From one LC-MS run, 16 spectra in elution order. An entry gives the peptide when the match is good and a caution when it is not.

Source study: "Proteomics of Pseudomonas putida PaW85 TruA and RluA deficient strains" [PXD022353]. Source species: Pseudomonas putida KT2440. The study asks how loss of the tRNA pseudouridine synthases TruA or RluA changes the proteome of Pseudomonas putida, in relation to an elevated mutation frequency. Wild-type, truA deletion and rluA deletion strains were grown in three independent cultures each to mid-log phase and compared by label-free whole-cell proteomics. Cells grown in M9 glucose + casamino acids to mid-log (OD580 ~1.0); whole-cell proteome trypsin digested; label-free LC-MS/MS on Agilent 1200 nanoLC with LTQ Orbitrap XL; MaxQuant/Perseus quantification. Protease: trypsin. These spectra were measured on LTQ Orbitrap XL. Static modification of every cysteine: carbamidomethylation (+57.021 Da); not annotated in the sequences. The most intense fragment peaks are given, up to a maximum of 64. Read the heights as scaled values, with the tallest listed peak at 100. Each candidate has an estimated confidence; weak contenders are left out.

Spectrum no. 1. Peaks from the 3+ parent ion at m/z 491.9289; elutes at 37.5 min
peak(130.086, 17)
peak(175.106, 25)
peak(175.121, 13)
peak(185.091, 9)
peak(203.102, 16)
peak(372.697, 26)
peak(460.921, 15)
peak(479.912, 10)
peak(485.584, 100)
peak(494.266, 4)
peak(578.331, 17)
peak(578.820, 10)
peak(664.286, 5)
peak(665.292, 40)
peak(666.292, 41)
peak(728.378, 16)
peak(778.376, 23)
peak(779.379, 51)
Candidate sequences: {"CRLTGRPHGVYR isolated at M+2": "70%", "CRITGRPHGVYR isolated at M+2": "10%", "another sequence or form": "20%"}
Leucine and isoleucine cannot be told apart here.
Fragment matches under the best match: 175.12 = y1; 494.27 = y4; 728.38 = y6; 578.33 = y10(2+); 372.70 = b6(2+); 485.58 = precursor-NH3(3+)

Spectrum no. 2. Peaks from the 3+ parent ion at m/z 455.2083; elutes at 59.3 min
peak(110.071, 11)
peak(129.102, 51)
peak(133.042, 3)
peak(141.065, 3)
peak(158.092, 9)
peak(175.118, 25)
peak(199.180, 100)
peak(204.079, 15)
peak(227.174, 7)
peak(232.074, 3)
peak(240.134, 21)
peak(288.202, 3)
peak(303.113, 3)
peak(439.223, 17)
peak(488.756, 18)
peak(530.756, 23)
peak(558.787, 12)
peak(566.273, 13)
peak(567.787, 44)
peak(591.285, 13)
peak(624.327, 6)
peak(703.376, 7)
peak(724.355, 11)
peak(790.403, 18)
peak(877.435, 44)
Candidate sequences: {"CAAPDEKTWER isolated at M+1": "85%", "another sequence or form": "15%"}
Fragment matches: 175.12 = y1; 591.29 = y4; 530.76 = y8(2+); 566.27 = y9(2+); 232.07 = b2; 303.11 = b3; 158.09 = y1-NH3; 133.04 = a1; 204.08 = a2; 240.13 = internal-AAP

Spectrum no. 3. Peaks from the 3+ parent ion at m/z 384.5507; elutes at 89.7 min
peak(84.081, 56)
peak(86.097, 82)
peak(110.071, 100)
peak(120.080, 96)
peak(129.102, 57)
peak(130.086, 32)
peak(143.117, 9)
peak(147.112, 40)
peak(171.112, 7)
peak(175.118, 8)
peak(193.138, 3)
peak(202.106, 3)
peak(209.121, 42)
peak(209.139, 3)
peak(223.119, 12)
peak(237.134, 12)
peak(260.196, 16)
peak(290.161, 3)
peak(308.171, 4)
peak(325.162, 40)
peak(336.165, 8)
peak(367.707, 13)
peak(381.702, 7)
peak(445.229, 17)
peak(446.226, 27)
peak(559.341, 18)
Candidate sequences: {"HVAHFGLELK isolated at M+1": "99%"}
Fragment matches: 147.11 = y1; 260.20 = y2; 559.34 = y5; 237.13 = b2; 308.17 = b3; 445.23 = b4; 223.12 = b4(2+); 325.16 = b6(2+); 381.70 = b7(2+); 446.23 = b8(2+); 129.10 = y1-H2O; 130.09 = y1-NH3; 290.16 = b3-H2O; 209.14 = a2; 143.12 = internal-VA-CO; 171.11 = internal-VA; 84.08 = immonium K-NH3; 86.10 = immonium L/I; 110.07 = immonium H; 120.08 = immonium F

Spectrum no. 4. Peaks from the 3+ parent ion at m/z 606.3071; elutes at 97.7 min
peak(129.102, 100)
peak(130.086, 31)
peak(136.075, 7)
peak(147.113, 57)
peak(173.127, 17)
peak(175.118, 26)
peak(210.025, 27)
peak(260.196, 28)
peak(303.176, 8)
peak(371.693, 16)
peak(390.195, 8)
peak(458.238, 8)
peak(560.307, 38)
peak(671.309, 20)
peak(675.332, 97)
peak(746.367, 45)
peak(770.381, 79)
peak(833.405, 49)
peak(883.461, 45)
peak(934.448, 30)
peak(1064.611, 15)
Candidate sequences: {"NDN(+0.98)GRLVLTSADGQDIK": "65%", "N(+0.98)DNGRLVLTSADGQDIK": "30%"}
These differ only in where the modification sits.
Fragment matches under the best match: 147.11 = y1; 260.20 = y2; 560.31 = y5; 675.33 = y6; 746.37 = y7; 833.41 = y8; 934.45 = y9; 671.31 = b6; 770.38 = b7; 883.46 = b8; 129.10 = y1-H2O; 130.09 = y1-NH3

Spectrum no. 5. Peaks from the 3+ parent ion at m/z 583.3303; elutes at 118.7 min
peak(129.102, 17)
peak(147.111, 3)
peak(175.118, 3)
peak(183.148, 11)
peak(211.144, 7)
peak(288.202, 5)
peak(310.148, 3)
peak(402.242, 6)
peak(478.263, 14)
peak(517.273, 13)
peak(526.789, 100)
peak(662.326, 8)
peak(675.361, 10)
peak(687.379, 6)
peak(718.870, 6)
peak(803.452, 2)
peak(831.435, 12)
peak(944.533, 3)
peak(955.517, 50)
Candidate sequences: {"VREVFAELKADGTLAK isolated at M+1": "90%"}
Fragment matches: 147.11 = y1; 675.36 = y7; 803.45 = y8; 402.24 = y8(2+); 831.44 = b7; 944.53 = b8; 129.10 = y1-H2O

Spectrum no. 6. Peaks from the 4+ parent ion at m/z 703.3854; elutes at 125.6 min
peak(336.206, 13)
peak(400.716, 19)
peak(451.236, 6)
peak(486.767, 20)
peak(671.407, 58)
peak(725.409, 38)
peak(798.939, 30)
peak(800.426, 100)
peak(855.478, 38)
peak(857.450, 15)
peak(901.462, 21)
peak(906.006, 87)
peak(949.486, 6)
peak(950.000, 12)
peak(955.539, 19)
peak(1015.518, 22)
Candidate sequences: {"IRSTGADVVYFGGLHPEAGPLVRQLR isolated at M+2": "60%", "another sequence or form": "40%"}
Fragment matches: 955.54 = y17(2+); 800.43 = b8; 400.72 = b8(2+)

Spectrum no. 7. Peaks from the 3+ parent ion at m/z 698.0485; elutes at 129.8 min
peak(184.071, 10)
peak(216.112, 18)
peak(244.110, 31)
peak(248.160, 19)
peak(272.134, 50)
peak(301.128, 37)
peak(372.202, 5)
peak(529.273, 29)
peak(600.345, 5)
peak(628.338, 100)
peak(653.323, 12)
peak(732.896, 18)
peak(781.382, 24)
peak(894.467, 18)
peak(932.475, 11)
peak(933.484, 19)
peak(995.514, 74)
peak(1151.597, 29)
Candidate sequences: {"RN(+0.98)GTVVPYTDDKITVAITK": "90%"}
Fragment matches: 248.16 = y2; 732.90 = y13(2+); 272.13 = b2; 529.27 = b5; 628.34 = b6; 781.38 = b14(2+); 600.35 = a6

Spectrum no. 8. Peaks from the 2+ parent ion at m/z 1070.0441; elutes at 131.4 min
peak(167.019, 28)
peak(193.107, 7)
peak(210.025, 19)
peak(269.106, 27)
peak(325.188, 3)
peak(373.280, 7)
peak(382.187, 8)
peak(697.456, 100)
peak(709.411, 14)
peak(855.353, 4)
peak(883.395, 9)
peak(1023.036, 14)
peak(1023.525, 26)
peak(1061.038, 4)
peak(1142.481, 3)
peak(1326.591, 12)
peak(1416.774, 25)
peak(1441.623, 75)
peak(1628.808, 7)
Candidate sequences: {"HMLKDDDTGEAIDPQVILK isolated at M+1": "80%", "HMLKDDESGEAIDPQVILK isolated at M+1": "10%"}
More than one peptide fits the precursor and some of the fragments.
Fragment matches under the best match: 373.28 = y3; 697.46 = y6; 1628.81 = y15; 269.11 = b2; 382.19 = b3; 855.35 = b7; 1142.48 = b10; 1326.59 = b12; 1441.62 = b13; 883.40 = b16(2+); 1061.04 = precursor-NH3(2+); 325.19 = internal-PQV

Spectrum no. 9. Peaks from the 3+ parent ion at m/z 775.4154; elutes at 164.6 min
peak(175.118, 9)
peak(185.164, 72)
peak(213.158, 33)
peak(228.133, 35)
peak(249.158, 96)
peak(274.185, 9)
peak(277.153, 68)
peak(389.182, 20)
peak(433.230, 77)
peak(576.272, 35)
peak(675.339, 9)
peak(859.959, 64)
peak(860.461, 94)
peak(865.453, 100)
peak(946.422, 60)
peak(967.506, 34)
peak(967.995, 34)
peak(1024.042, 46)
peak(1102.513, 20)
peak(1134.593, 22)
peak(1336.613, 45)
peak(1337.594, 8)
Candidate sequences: {"IYLNTPQTLSIVDPHWNRR isolated at M+1": "90%"}
Fragment matches: 175.12 = y1; 865.45 = y6; 433.23 = y6(2+); 859.96 = y14(2+); 967.51 = y16(2+); 1024.04 = y17(2+); 277.15 = b2; 249.16 = a2; 185.16 = internal-IV-CO; 213.16 = internal-IV; 228.13 = internal-LN; 860.46 = y14(2+) 13C

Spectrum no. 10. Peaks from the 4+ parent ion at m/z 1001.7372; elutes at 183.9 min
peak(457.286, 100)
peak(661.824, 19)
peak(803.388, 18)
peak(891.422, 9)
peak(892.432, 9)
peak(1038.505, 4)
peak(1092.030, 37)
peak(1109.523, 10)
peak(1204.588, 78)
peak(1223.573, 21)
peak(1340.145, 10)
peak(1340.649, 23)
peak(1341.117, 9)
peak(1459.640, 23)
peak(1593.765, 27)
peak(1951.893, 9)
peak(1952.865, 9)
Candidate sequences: {"RLGNEGYTFANVNGVPQPNDEDHTVDIMFVVDPGKR isolated at M+3": "30%", "RLGNEGYTFANVN(+0.98)GVPQPNDEDHTVDIMFVVDPGKR isolated at M+2": "25%", "another sequence or form": "45%"}
The extra dalton could be deamidation or an isotope peak.
Fragment matches under the best match: 457.29 = y4; 1340.15 = y24(2+); 891.42 = b8; 1038.51 = b9; 1109.52 = b10; 1223.57 = b11; 661.82 = b12(2+); 892.43 = b8 13C; 1340.65 = y24(2+) 13C

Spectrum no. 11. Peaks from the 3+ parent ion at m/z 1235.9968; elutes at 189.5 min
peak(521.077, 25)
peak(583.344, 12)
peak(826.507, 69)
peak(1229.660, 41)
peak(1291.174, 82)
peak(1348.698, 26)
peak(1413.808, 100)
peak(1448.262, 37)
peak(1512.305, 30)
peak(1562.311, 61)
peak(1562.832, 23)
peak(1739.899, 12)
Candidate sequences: {"QVIELVQSLN(+0.98)PRPGSQIESSEPEYVVPDVIVRK": "55%", "another sequence or form": "45%"}
Fragment matches: 826.51 = y7; 1413.81 = y12; 1291.17 = y23(2+); 1348.70 = y24(2+); 1562.31 = y28(2+); 1739.90 = y31(2+); 583.34 = b5

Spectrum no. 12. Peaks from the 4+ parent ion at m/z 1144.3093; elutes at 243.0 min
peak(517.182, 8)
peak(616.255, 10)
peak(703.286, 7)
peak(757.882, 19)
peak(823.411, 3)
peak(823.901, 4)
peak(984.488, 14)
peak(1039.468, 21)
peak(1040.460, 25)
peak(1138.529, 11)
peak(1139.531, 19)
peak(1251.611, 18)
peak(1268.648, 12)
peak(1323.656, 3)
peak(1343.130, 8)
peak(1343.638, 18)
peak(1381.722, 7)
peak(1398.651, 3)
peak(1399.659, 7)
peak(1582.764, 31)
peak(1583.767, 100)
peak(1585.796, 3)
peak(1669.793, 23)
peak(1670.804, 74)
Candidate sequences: {"MSLIPEIDAFLGCPTPDAWIEAALADQETLLIDHKNCEFK isolated at M+2": "55%", "another sequence or form": "45%"}
Fragment matches: 823.90 = y13(2+); 1139.53 = precursor-NH3(4+)

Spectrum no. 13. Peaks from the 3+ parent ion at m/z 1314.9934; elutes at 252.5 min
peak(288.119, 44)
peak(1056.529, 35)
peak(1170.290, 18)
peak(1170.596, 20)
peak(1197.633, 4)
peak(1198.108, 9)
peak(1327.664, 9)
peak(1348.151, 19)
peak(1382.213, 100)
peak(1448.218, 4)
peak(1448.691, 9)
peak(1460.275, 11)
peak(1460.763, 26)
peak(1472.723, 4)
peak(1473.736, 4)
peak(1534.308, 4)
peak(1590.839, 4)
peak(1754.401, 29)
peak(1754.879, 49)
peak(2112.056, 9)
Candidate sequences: {"SEAFPTENFGVPLAGSLIPWIDKELPNGQSREEWK isolated at M+1": "60%", "another sequence or form": "40%"}
Fragment matches: 1472.72 = y12; 2112.06 = y17; 1056.53 = y17(2+); 1382.21 = y24(2+); 1460.28 = y26(2+); 1590.84 = y28(2+); 1754.40 = y31(2+); 288.12 = b3; 1473.74 = y12 13C

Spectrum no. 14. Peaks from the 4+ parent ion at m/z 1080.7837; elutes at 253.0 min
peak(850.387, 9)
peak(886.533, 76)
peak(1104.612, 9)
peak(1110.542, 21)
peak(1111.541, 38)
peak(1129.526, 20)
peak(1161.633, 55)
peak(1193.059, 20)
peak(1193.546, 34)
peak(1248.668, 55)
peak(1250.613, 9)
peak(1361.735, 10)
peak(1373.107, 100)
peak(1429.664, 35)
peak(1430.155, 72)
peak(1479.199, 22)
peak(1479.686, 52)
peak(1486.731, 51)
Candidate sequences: {"GQALSREDMQFLTWEHPMVQGGMDLVLSGSMGNTAVALIK isolated at M+2": "55%", "another sequence or form": "45%"}
Fragment matches: 886.53 = y9; 1104.61 = y11; 1161.63 = y12; 1248.67 = y13; 1361.74 = y14; 1193.06 = b20(2+); 1373.11 = b24(2+); 1429.66 = b25(2+); 1479.20 = b26(2+); 1430.16 = b25(2+) 13C

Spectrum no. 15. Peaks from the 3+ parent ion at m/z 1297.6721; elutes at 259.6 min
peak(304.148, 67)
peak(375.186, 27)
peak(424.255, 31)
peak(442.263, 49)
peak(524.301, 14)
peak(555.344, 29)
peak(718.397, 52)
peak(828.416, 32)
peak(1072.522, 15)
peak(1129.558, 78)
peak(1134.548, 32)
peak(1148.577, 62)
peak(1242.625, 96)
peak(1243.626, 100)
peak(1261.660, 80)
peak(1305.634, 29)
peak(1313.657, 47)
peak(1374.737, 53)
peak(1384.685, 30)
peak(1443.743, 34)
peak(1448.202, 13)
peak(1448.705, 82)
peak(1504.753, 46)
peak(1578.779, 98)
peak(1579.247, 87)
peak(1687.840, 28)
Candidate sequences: {"INLTLYSLDDILSGGVDAVIEPLLAEYQADQLAALGD isolated at M+2": "60%", "another sequence or form": "40%"}
Fragment matches: 304.15 = y3; 375.19 = y4; 1687.84 = y16; 442.26 = b4; 555.34 = b5; 1148.58 = b10; 1261.66 = b11; 1374.74 = b12; 424.26 = b4-H2O; 524.30 = internal-PLLAE

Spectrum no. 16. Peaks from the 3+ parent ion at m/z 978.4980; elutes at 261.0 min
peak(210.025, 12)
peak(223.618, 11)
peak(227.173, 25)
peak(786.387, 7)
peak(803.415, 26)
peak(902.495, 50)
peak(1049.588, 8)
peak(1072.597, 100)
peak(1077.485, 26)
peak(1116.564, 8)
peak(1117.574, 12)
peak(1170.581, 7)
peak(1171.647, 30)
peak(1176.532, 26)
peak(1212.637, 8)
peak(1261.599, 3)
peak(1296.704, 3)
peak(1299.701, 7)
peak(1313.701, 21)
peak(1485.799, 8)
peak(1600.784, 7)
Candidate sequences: {"WPFSEPDAFVLTDITYSGALIFGGSLK isolated at M+2": "60%", "another sequence or form": "40%"}
Fragment matches: 1049.59 = y11; 1313.70 = y13; 1077.49 = b9; 1176.53 = b10; 1296.70 = y13-NH3; 1600.78 = b14-H2O